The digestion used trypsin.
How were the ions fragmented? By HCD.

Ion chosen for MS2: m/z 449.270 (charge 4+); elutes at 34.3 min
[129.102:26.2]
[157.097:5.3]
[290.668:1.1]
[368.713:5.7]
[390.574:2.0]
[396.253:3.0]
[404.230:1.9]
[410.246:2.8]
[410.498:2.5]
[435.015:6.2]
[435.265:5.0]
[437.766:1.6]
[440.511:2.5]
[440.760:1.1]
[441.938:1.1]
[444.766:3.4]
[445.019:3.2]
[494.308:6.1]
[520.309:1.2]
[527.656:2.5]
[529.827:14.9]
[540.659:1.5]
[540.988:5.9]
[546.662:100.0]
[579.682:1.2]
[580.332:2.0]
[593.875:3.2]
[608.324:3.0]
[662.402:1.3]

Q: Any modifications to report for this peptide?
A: None.

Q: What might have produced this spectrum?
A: GVGTRHKALIRIMVSR, 99%

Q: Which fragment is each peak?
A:
437.766,y(7)++
494.308,y(8)++
529.827,y(9)++
593.875,y(10)++
396.253,y(10)+++
662.402,y(11)++
441.938,y(11)+++
527.656,y(13)+++
546.662,y(14)+++
410.246,y(14)++++
579.682,y(15)+++
435.015,y(15)++++
157.097,b(2)
608.324,b(6)
368.713,b(7)++
404.230,b(8)++
540.659,b(15)+++
129.102,a(2)
580.332,a(6)
444.766,prec-H2O++++
410.498,y(14)++++ M+1
435.265,y(15)++++ M+1
445.019,prec-H2O++++ M+1